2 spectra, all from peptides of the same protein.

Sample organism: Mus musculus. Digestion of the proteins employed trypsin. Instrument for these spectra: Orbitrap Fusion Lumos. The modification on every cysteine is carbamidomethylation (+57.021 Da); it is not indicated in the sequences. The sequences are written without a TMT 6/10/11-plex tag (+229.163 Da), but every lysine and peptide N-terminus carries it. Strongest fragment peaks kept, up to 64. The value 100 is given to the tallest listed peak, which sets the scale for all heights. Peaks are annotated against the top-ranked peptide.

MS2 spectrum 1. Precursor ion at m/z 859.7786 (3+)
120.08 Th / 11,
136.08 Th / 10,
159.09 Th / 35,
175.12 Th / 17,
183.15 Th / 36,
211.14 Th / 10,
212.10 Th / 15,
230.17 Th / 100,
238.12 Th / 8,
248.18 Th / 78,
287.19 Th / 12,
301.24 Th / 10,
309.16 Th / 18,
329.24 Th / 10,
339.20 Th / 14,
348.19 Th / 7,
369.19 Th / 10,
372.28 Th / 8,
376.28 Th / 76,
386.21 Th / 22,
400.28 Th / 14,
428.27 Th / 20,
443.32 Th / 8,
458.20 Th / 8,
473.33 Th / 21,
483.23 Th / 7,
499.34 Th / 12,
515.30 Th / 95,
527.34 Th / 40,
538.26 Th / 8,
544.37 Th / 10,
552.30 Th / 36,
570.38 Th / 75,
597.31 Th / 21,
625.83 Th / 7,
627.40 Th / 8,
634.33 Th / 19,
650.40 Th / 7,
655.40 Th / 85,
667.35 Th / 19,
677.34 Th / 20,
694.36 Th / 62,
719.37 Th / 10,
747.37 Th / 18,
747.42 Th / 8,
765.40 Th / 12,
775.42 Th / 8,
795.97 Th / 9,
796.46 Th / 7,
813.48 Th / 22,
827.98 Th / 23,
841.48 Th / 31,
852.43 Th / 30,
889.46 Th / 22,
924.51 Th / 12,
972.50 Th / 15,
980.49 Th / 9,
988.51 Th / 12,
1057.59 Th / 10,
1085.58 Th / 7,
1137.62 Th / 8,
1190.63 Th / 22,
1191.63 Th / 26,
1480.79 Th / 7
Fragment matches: immonium W (159.09), y1+ (175.12), cleaved tag (230.17), int(PPN) (309.16), int(PLQ) (339.20), y3-NH3+ (369.19), y3+ (386.21), a2+ (400.28), b2+ (428.27), y4-NH3+ (483.23), a3+ (499.34), b3+ (527.34), y5+ (597.31), a4+ (627.40), b4+ (655.40), y6-NH3+ (677.34), y6+ (694.36), y7+ (765.40), a5+ (813.48), b5+ (841.48), y8+ (852.43), b6-CH4SO+ (924.51), y9+ (980.49), b6+ (988.51), b8-CH4SO+ (1137.62), y11+ (1190.63), y11+ isotope (1191.63)
Top hit: PTVQWM[+15.9949]VNGEPLQSAPPNPNR - 99%

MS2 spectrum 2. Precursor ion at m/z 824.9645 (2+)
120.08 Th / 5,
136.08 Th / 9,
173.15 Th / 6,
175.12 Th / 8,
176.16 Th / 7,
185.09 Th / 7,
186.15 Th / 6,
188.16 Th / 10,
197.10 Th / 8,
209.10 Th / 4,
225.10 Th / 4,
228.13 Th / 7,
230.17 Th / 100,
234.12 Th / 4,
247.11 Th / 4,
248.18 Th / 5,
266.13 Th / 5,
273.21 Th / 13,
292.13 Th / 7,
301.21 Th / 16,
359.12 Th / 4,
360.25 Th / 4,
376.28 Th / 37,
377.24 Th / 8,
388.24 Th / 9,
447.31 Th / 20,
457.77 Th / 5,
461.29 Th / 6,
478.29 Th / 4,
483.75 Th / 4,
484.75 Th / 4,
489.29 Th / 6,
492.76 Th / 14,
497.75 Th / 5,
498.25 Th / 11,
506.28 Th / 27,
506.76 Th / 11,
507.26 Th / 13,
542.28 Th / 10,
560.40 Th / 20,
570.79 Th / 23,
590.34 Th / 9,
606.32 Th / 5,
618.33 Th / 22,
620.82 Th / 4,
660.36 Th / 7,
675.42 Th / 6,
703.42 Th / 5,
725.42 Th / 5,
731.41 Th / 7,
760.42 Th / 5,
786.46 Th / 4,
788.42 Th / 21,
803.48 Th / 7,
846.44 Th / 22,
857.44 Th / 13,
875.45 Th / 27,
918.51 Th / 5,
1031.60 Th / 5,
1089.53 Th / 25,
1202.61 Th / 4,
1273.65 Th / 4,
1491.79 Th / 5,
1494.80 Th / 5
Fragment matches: cleaved tag (230.17), a1+ (273.21), b1+ (301.21), int(DQD) (359.12), a2+ (360.25), y1+ (376.28), b2+ (388.24), y2+ (447.31), a3+ (461.29), b3+ (489.29), y3+ (560.40), a4+ (590.34), b4+ (618.33), y4+ (675.42), a5+ (703.42), b5+ (731.41), y5-NH3+ (786.46), y5+ (803.48), b6+ (846.44), y6+ (918.51), y7+ (1031.60), b8+ (1089.53), b9+ (1202.61), b10+ (1273.65)
Top hit: ASTELDQDLAK - 99%

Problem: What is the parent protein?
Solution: Neurofascin (Nfasc, Q810U3).

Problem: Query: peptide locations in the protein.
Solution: PTVQWMVNGEPLQSAPPNPNR (366-386), ASTELDQDLAK (594-604).

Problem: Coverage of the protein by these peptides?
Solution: Coverage by residue: 32 of 1240 (3%).